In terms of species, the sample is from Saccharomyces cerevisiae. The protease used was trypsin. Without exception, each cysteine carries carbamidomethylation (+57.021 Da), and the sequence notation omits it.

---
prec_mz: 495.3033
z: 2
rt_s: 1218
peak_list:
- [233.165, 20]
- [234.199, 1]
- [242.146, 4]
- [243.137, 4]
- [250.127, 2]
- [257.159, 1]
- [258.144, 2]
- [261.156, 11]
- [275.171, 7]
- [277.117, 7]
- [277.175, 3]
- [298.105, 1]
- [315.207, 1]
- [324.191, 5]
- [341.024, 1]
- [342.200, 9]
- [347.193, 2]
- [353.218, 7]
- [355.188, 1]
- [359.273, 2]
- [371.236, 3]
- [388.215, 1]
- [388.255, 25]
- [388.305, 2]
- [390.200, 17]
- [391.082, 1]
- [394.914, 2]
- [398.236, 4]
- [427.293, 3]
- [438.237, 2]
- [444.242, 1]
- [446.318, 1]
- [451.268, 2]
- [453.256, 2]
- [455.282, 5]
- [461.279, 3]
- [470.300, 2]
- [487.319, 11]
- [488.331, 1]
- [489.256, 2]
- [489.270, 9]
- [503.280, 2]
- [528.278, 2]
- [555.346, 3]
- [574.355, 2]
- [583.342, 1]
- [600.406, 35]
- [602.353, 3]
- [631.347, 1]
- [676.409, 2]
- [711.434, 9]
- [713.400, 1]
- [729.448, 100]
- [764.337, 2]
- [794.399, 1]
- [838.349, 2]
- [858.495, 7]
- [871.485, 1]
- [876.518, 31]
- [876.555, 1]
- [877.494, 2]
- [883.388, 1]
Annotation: 275.171 = y2+ +QK, 388.255 = y3+ +L, 487.319 = y4+ +V, 600.406 = y5+ +L, 729.448 = y6+ +E, 876.518 = y7+ +F, 261.156 = b2+ +LF, 390.200 = b3+ +E, 503.280 = b4+ +L, 602.353 = b5+ +V, 257.159 = y2-H2O+, 258.144 = y2-NH3+, 470.300 = y4-NH3+, 711.434 = y6-H2O+, 858.495 = y7-H2O+, 233.165 = a2+, 574.355 = a5+, 277.117 = internal FE, 324.191 = internal ELV-H2O, 342.200 = internal ELV, 455.282 = internal ELVL, 489.270 = internal FELV
Likeliest peptide: LFELVLQK, confident, 99%
PTMs: none
Theoretical neutral mass: 988.5957 Da
Matched intensity: 80%
Source protein: Vacuolar protein sorting-associated protein 35 (VPS35, P34110)
Organism: Saccharomyces cerevisiae
Stretches of unproven order: Q7-K8